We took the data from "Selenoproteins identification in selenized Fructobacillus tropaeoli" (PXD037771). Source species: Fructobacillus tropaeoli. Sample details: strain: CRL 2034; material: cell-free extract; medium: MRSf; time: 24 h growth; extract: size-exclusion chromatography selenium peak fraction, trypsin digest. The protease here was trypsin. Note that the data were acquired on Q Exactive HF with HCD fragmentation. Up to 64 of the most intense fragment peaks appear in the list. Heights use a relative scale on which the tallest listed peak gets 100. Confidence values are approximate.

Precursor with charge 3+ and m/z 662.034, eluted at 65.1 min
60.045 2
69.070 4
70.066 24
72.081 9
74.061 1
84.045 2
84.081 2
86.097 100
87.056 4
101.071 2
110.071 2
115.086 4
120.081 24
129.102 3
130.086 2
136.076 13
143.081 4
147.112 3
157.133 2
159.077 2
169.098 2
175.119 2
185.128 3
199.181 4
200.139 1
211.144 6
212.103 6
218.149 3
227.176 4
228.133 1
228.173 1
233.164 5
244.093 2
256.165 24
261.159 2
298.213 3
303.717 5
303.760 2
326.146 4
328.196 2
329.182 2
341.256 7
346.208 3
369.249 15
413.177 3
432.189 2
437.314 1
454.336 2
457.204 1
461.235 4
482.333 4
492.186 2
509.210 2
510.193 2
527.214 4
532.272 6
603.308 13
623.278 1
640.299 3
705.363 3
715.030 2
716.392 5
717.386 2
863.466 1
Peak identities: L/I immonium = 86.10; F immonium = 120.08; b3 = 256.17; P immonium = 70.07; b4 = 369.25; y6 = 603.31; a4 = 341.26; y5 = 532.27; LP internal = 211.14; PN internal = 212.10; IF-CO internal = 233.16; y7 = 716.39; II-CO internal = 199.18; N immonium = 87.06; II internal = 227.18; a2 = 115.09; y4 = 461.24; b2 = 143.08; PNN internal = 326.15; b5 = 482.33; y2 = 218.15; y1 = 147.11; AI internal = 185.13; AII internal = 298.21; y3 = 346.21; y1-H2O = 129.10; PNNSNI internal = 640.30; PNNS internal = 413.18; IF internal = 261.16; y3-NH3 = 329.18; S immonium = 60.05; y3-H2O = 328.20; AI-CO internal = 157.13; y1-NH3 = 130.09; Q immonium = 101.07; DQ internal = 244.09; K-NH3 immonium = 84.08; Q-NH3 immonium = 84.05; a5 = 454.34; NI internal = 228.13; y1++ = 74.06; y8 = 863.47; a3 = 228.17; IILP internal = 437.31; y2-H2O = 200.14
Best hit: AAIILPNNSNIFLAADQAK [confident, 99%]
Elemental formula: C89H146N24O27; Monoisotopic mass: 1983.0789 Da; Backbone bonds with an ion: 12 of 18; Neutral mass: 1983.080 Da; Order taken from the database: P6-I11